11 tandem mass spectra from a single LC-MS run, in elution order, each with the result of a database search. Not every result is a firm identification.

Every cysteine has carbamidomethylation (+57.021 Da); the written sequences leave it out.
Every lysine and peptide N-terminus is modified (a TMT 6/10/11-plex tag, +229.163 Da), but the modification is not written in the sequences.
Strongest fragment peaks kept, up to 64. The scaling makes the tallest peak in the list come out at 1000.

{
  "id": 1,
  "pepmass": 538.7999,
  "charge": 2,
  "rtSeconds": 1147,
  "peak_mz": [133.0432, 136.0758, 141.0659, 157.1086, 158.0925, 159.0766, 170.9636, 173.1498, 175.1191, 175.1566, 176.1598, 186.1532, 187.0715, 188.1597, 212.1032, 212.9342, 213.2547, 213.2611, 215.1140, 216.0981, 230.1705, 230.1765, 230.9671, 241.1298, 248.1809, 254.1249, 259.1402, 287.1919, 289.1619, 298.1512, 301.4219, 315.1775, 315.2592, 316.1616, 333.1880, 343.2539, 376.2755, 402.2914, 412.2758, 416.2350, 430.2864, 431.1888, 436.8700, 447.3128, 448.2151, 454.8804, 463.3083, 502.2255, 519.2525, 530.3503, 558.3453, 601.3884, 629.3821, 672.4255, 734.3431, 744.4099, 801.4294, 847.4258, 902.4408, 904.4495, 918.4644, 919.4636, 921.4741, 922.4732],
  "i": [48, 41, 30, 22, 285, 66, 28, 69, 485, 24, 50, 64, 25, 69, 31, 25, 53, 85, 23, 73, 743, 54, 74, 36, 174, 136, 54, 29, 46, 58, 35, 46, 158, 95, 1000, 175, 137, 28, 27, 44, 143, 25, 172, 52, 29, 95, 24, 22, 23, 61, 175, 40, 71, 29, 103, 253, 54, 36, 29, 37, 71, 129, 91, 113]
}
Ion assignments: 175.1191 y1 +R | 333.1880 y3 +GT | 448.2151 y4 +N(deam) | 519.2525 y5 +A | 734.3431 y7 +SQ | 343.2539 b1 +L | 430.2864 b2 +S | 558.3453 b3 +Q | 629.3821 b4 +A | 744.4099 b5 +N(deam) | 801.4294 b6 +G | 157.1086 y1-H2O | 158.0925 y1-NH3 | 259.1402 y2-NH3 | 315.1775 y3-H2O | 316.1616 y3-NH3 | 431.1888 y4-NH3 | 216.0981 y4-NH3^2+ | 502.2255 y5-NH3 | 412.2758 b2-H2O | 315.2592 a1 | 402.2914 a2 | 530.3503 a3 | 601.3884 a4 | 141.0659 int. GT-H2O | 159.0766 int. GT | 187.0715 int. AN(deam) | 230.1705 intact tag
Hits:
  LSQAN(deam)GTR [99%]

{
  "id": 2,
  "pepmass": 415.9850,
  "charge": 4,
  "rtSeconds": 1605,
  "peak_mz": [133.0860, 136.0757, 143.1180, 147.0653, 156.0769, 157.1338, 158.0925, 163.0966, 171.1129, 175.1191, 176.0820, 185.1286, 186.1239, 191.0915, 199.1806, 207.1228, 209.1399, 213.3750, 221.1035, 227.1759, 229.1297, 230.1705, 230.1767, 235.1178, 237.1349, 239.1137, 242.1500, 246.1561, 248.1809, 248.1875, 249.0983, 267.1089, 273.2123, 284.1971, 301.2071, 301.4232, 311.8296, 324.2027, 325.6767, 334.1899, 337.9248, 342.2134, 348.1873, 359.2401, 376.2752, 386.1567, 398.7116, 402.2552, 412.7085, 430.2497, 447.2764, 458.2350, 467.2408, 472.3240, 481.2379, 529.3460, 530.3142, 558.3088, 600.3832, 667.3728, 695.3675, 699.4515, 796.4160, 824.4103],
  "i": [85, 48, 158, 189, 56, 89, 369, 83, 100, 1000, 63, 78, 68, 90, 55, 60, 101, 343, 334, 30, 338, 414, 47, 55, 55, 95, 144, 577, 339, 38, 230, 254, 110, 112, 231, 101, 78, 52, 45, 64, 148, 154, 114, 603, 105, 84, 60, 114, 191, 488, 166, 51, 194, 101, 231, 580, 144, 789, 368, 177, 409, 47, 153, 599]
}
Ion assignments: 175.1191 y1 +R | 246.1561 y2 +A | 359.2401 y3 +L | 472.3240 y4 +L | 529.3460 y5 +G | 600.3832 y6 +A | 699.4515 y7 +V | 301.2071 b1 +A | 430.2497 b2 +E | 558.3088 b3 +Q | 695.3675 b4 +H | 348.1873 b4^2+ | 824.4103 b5 +E | 412.7085 b5^2+ | 481.2379 b6^2+ +H | 158.0925 y1-NH3 | 229.1297 y2-NH3 | 342.2134 y3-NH3 | 273.2123 a1 | 402.2552 a2 | 530.3142 a3 | 667.3728 a4 | 796.4160 a5 | 143.1180 int. VA-CO | 157.1338 int. LA-CO | 171.1129 int. VA | 185.1286 int. LA | 199.1806 int. LL-CO | 209.1399 int. HV-CO | 227.1759 int. LL | 237.1349 int. HV | 239.1137 int. HE-CO | 242.1500 int. AGL | 249.0983 int. HE-H2O | 267.1089 int. HE | 284.1971 int. GLL | 230.1705 intact tag
Hits:
  AEQHEHVAGLLAR with an M+1 precursor [99%]

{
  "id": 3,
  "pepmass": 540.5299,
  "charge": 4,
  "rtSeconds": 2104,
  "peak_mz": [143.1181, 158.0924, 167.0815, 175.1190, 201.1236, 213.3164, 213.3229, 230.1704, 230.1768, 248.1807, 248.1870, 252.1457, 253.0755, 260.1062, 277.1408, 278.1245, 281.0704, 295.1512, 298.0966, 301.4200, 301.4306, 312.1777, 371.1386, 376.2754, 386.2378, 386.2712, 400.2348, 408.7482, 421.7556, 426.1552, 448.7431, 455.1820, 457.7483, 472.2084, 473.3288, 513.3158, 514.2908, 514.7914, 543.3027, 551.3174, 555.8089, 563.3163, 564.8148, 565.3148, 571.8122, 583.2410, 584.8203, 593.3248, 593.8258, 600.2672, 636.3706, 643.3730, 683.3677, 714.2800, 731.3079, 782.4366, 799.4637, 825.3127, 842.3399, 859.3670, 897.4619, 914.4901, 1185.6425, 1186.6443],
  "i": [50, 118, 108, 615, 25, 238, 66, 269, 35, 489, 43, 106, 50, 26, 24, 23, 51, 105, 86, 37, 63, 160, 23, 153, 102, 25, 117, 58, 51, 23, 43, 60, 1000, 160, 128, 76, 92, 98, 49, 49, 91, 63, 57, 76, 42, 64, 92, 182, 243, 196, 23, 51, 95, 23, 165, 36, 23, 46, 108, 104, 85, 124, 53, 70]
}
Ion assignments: 175.1190 y1 +R | 312.1777 y2 +H | 472.2084 y3 +C | 600.2672 y4 +Q | 731.3079 y5 +M | 859.3670 y6 +Q | 386.2712 b1 +R | 643.3730 b3 +QE | 799.4637 b5 +GV | 400.2348 b5^2+ | 914.4901 b6 +D | 457.7483 b6^2+ | 514.2908 b7^2+ +L | 564.8148 b8^2+ +T | 1185.6425 b9 +G | 593.3248 b9^2+ | 158.0924 y1-NH3 | 295.1512 y2-NH3 | 455.1820 y3-NH3 | 583.2410 y4-NH3 | 714.2800 y5-NH3 | 842.3399 y6-NH3 | 683.3677 b4-NH3 | 782.4366 b5-NH3 | 897.4619 b6-NH3 | 448.7431 b6-H2O^2+ | 555.8089 b8-H2O^2+ | 260.1062 int. QM | 298.0966 int. CH | 426.1552 int. QCH | 230.1704 intact tag | 514.7914 b7^2+ isotope | 565.3148 b8^2+ isotope | 593.8258 b9^2+ isotope | 1186.6443 b9 isotope
Hits:
  RQEGVDLTGIQMQCHR with an M+2 precursor [99%]

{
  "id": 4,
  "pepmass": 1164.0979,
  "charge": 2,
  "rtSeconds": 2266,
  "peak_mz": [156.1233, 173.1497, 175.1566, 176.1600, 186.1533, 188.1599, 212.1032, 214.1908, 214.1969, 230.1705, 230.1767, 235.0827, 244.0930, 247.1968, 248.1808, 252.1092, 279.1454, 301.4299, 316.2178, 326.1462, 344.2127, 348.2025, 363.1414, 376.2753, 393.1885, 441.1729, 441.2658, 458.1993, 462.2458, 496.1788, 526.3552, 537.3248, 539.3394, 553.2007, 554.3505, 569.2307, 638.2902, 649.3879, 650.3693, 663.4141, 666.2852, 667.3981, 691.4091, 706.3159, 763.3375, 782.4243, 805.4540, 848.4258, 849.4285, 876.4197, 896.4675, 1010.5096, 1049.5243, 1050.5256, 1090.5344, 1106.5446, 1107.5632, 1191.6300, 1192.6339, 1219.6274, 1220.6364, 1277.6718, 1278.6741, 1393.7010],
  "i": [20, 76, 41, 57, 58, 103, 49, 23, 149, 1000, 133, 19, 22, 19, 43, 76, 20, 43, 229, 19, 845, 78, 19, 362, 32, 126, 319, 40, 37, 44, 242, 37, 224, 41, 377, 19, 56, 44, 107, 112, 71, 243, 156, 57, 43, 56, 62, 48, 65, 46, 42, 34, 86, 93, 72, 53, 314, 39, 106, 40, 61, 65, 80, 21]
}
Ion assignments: 376.2753 y1 +K | 539.3394 y2 +Y | 667.3981 y3 +Q | 782.4243 y4 +D | 896.4675 y5 +N | 1010.5096 y6 +N | 1107.5632 y7 +P | 1220.6364 y8 +L | 1277.6718 y9 +G | 344.2127 b1 +N | 441.2658 b2 +P | 554.3505 b3 +L | 691.4091 b4 +H | 805.4540 b5 +N | 1049.5243 b7 +ED | 1106.5446 b8 +G | 1219.6274 b9 +L | 649.3879 y3-H2O | 650.3693 y3-NH3 | 1090.5344 y7-NH3 | 537.3248 b3-NH3 | 316.2178 a1 | 526.3552 a3 | 663.4141 a4 | 1191.6300 a9 | 212.1032 int. PN | 244.0930 int. NE | 252.1092 int. HN | 326.1462 int. PNN | 348.2025 int. PLH | 441.1729 int. PNND | 462.2458 int. PLHN | 496.1788 int. HNED | 569.2307 int. PNNDQ | 706.3159 int. PLHNED | 230.1705 intact tag | 1050.5256 b7 isotope | 1192.6339 a9 isotope | 1278.6741 y9 isotope
Hits:
  NPLHNEDGLPNNDQYK with an M+1 precursor [99%]

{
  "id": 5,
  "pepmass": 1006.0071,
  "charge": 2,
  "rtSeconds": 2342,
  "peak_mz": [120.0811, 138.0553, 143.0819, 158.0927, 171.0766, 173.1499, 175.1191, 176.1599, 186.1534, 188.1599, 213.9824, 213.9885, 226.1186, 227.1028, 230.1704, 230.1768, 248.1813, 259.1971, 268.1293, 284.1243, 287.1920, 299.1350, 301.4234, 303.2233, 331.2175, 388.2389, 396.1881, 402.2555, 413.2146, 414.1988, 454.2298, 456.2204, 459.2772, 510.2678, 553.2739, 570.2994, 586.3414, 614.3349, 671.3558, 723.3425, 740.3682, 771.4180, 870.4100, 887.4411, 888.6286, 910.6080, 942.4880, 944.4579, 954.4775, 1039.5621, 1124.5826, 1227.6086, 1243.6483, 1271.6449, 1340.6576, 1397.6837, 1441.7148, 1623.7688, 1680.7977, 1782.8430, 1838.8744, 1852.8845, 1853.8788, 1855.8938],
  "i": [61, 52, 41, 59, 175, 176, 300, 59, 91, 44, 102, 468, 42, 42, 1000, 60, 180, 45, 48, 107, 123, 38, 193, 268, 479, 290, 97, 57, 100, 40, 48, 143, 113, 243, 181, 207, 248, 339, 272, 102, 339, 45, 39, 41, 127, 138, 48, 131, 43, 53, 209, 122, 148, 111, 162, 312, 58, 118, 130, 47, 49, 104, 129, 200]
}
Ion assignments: 175.1191 y1 +R | 570.2994 y5 | 740.3682 y7 +P(ox)G | 887.4411 y8 +F | 944.4579 y9 +G | 1227.6086 y12 +P(ox)GL | 1340.6576 y13 +P(ox) | 1397.6837 y14 +G | 1623.7688 y16 +PE | 1680.7977 y17 +G | 331.2175 b1 +T | 388.2389 b2 +G | 614.3349 b4 +PE | 671.3558 b5 +G | 954.4775 b8 +P(ox)P(ox)G | 1124.5826 b10 +LG | 1271.6449 b11 +F | 1441.7148 b13 +P(ox)G | 158.0927 y1-NH3 | 456.2204 y4-NH3 | 553.2739 y5-NH3 | 723.3425 y7-NH3 | 870.4100 y8-NH3 | 303.2233 a1 | 586.3414 a4 | 1243.6483 a11 | 143.0819 int. GP(ox)-CO | 171.0766 int. GP(ox) | 227.1028 int. PE | 268.1293 int. P(ox)GP | 284.1243 int. GPE | 299.1350 int. P(ox)GQ | 396.1881 int. PP(ox)GQ | 454.2298 int. P(ox)P(ox)GLG | 120.0811 imm(F) | 230.1704 intact tag
Hits:
  TGPEGP(ox)P(ox)GLGFP(ox)GPP(ox)GQR [75%]
  anything else [25%]

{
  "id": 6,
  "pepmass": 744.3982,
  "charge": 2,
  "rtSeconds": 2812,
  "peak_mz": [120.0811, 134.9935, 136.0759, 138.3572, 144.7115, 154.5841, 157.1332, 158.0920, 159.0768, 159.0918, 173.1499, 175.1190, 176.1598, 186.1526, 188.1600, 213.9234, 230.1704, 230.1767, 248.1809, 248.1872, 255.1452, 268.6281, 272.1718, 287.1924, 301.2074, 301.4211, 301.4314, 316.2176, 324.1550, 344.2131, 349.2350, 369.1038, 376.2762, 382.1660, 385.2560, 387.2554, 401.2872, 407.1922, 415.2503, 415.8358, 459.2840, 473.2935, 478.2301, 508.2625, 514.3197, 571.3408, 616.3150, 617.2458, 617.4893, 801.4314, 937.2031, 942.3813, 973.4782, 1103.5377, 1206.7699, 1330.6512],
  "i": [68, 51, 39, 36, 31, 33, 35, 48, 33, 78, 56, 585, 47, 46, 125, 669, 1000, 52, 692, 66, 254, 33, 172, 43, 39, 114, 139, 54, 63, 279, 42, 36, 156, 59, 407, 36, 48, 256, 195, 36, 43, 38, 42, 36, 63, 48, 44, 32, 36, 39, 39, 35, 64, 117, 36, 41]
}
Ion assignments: 175.1190 y1 +R | 272.1718 y2 +P | 385.2560 y3 +I | 973.4782 y8 | 344.2131 b1 +N | 415.2503 b2 +A | 514.3197 b3 +V | 571.3408 b4 +G | 801.4314 b6 +TE | 158.0920 y1-NH3 | 255.1452 y2-NH3 | 316.2176 a1 | 387.2554 a2 | 159.0918 imm(W) | 230.1704 intact tag
Hits:
  NAVGTEWDIPR with an M+1 precursor [99%]

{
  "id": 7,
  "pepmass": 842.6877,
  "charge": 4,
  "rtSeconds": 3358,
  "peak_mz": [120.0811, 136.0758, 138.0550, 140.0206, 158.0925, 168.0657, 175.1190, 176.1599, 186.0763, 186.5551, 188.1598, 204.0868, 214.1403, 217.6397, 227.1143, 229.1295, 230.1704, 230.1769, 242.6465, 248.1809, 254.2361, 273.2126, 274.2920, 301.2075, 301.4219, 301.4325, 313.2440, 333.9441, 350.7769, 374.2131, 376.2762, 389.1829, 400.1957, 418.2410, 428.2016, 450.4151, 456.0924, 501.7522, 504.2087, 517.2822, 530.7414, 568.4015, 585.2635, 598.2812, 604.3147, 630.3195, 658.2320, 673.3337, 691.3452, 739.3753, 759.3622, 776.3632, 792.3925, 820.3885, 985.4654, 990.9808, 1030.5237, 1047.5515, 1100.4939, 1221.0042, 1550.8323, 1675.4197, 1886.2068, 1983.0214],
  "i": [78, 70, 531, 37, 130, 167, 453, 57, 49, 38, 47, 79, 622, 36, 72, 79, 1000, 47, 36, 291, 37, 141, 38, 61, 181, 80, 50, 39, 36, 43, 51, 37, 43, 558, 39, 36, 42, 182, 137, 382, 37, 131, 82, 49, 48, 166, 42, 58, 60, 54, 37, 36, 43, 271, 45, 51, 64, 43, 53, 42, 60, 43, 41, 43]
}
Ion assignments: 175.1190 y1 +R | 418.2410 y4 +ATA | 630.3195 y6 +PD | 759.3622 y7 +E | 501.7522 y9^2+ +SR | 301.2075 b1 +A | 517.2822 b3 +TD | 604.3147 b4 +S | 691.3452 b5 +S | 820.3885 b6 +E | 1030.5237 b8 +PL | 158.0925 y1-NH3 | 229.1295 y2-NH3 | 985.4654 y9-NH3 | 1100.4939 y10-NH3 | 673.3337 b5-H2O | 273.2126 a1 | 792.3925 a6 | 389.1829 int. PYQ | 504.2087 int. PYQD | 568.4015 int. PLK | 120.0811 imm(F) | 136.0758 imm(Y) | 230.1704 intact tag
Hits:
  ATDSSEPLKPYQDFVIDSREPDATAR with an M+1 precursor [85%]
  anything else [15%]

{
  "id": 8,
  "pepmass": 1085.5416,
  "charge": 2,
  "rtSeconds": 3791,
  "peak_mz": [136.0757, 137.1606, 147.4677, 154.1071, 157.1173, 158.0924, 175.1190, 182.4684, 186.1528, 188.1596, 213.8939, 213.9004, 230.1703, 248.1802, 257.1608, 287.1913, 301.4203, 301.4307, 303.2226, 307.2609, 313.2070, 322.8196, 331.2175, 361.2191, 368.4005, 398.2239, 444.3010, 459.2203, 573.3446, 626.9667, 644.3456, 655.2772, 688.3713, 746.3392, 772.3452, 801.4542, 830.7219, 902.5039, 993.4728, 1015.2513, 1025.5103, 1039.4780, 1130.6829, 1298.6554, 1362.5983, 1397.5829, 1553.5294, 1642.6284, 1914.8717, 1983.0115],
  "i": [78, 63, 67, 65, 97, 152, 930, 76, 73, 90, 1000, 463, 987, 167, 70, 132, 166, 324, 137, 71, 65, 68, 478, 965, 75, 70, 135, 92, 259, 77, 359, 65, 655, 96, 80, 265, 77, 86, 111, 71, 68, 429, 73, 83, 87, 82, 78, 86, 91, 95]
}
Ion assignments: 175.1190 y1 +R | 361.2191 y3 +SV | 1039.4780 y11 | 331.2175 b1 +T | 444.3010 b2 +L | 573.3446 b3 +E | 688.3713 b4 +D | 801.4542 b5 +L | 902.5039 b6 +T | 158.0924 y1-NH3 | 257.1608 y2-NH3 | 459.2203 y4-NH3 | 303.2226 a1 | 136.0757 imm(Y) | 230.1703 intact tag
Hits:
  TLEDLTLDSGYGGAADSVR with an M+1 precursor [90%]

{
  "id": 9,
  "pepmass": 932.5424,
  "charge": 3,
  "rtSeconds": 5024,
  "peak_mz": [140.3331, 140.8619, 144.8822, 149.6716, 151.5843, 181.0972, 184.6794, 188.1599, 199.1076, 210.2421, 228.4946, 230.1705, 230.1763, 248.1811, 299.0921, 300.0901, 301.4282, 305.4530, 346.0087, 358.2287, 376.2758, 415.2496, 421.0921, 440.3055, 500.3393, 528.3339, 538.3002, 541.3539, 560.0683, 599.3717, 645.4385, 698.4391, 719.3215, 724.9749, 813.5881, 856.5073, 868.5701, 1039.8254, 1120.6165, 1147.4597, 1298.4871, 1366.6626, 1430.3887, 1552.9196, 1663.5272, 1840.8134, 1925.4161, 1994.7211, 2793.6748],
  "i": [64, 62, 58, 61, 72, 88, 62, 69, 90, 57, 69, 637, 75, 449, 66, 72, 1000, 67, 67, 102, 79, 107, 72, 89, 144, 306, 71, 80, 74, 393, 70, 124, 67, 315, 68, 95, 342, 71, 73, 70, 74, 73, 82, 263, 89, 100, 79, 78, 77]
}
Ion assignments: 856.5073 y8 | 358.2287 b1 +Q | 415.2496 b2 +G | 528.3339 b3 +I | 599.3717 b4 +A | 698.4391 b5 +V | 500.3393 a3 | 230.1705 intact tag
Hits:
  QGIAVMTPTVP(ox)GSPKGPFLGLPR with an M+1 precursor [45%]
  QGIAVM(ox)TPTVPGSPKGPFLGLPR with an M+1 precursor [35%]
  anything else [20%]

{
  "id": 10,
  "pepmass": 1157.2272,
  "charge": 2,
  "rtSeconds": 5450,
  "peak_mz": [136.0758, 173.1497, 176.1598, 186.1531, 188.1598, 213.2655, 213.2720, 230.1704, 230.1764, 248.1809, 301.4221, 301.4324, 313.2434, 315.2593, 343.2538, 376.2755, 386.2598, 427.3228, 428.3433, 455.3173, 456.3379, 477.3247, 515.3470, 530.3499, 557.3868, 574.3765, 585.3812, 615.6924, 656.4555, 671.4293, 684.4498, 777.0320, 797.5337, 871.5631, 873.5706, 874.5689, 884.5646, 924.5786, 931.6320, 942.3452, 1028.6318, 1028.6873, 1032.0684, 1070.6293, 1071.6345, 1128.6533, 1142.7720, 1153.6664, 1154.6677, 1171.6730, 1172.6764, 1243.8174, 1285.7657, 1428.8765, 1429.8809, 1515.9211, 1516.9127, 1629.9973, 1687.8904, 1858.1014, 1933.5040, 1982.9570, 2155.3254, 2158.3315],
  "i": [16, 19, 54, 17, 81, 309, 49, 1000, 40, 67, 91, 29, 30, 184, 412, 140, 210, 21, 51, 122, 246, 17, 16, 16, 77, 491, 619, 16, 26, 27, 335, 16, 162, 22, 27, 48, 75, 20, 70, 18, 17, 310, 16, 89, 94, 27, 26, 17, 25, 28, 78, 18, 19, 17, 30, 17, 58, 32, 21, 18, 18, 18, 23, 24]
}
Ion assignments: 376.2755 y1 +K | 477.3247 y2 +T | 574.3765 y3 +P | 931.6320 y4 +K | 1028.6873 y5 +P | 1428.8765 y9 | 1515.9211 y10 +S | 343.2538 b1 +L | 456.3379 b2 +L | 585.3812 b3 +E | 684.4498 b4 +V | 797.5337 b5 +L | 884.5646 b6 +S | 1070.6293 b8 +GE | 1171.6730 b9 +T | 1153.6664 b9-H2O | 315.2593 a1 | 428.3433 a2 | 557.3868 a3 | 656.4555 a4 | 427.3228 int. PK-CO | 455.3173 int. PK | 230.1704 intact tag | 1071.6345 b8 isotope | 1154.6677 b9-H2O isotope | 1172.6764 b9 isotope | 1429.8809 y9 isotope | 1516.9127 y10 isotope
Hits:
  LLEVLSGETLPKPTK with an M+1 precursor [99%]

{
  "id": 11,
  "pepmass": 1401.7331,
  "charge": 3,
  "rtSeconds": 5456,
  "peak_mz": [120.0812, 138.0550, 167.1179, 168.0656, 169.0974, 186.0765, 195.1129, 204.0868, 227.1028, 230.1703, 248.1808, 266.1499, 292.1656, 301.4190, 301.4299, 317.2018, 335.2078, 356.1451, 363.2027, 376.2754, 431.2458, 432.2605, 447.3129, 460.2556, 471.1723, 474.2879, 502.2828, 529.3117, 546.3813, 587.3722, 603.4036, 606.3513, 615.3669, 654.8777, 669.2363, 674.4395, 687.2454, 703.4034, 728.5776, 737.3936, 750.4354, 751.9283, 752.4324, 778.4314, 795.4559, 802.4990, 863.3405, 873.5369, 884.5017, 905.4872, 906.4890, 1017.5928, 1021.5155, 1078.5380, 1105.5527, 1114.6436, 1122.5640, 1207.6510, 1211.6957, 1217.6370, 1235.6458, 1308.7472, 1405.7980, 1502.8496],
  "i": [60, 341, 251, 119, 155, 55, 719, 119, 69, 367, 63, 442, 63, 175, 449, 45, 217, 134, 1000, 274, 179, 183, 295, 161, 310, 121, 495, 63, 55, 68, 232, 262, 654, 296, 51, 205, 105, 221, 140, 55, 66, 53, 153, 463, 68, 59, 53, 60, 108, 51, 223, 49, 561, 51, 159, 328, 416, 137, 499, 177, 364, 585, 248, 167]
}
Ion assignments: 376.2754 y1 +K | 447.3129 y2 +A | 546.3813 y3 +V | 603.4036 y4 +G | 674.4395 y5 +A | 802.4990 y6 +Q | 873.5369 y7 +A | 1017.5928 y9 +GS | 1114.6436 y10 +P | 1211.6957 y11 +P | 606.3513 y11^2+ | 1308.7472 y12 +P | 654.8777 y12^2+ | 1405.7980 y13 +P | 703.4034 y13^2+ | 1502.8496 y14 +P | 751.9283 y14^2+ | 884.5017 y17^2+ +PPA | 317.2018 b1 +S | 431.2458 b2 +N | 502.2828 b3 +A | 615.3669 b4 +L | 778.4314 b5 +Y | 906.4890 b6 +Q | 1021.5155 b7 +D | 1122.5640 b8 +T | 1235.6458 b9 +L | 1217.6370 b9-H2O | 474.2879 a3 | 587.3722 a4 | 750.4354 a5 | 1207.6510 a9 | 167.1179 int. PP-CO | 169.0974 int. PA | 195.1129 int. PP | 227.1028 int. PE | 266.1499 int. PPA | 292.1656 int. PPP | 356.1451 int. PEE | 363.2027 int. PPPA | 460.2556 int. PPPAP | 471.1723 int. PEED | 687.2454 int. PEEDTD | 120.0812 imm(F) | 230.1703 intact tag | 752.4324 y14^2+ isotope
Hits:
  SNALYQDTLPEEDTDGFVIPPPAPPPPPGSAQAGVAK with an M+1 precursor [99%]

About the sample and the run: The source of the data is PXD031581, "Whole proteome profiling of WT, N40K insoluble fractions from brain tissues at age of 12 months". The sample originates from Mus musculus. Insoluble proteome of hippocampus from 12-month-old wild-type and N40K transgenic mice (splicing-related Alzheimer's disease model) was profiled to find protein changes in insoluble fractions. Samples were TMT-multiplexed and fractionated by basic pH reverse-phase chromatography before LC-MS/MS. Hippocampus extracted with RIPA; insoluble pellet in 8 M urea/2% SDS, in-gel digestion, TMT labeling, basic pH RP-HPLC into 80 fractions, 2.5 h C18 nanoLC gradient, Q Exactive HF data-dependent MS/MS. Recorded for this sample: run type: fraction series; material: hippocampus; time: 12 months of age; extract: RIPA-insoluble fraction (8 M urea, 2% SDS); tmt mix: wild type and N40K transgenic; fraction: 36. Peptides were produced with trypsin as the protease. Acquisition details: instrument Q Exactive HF, fragmentation HCD.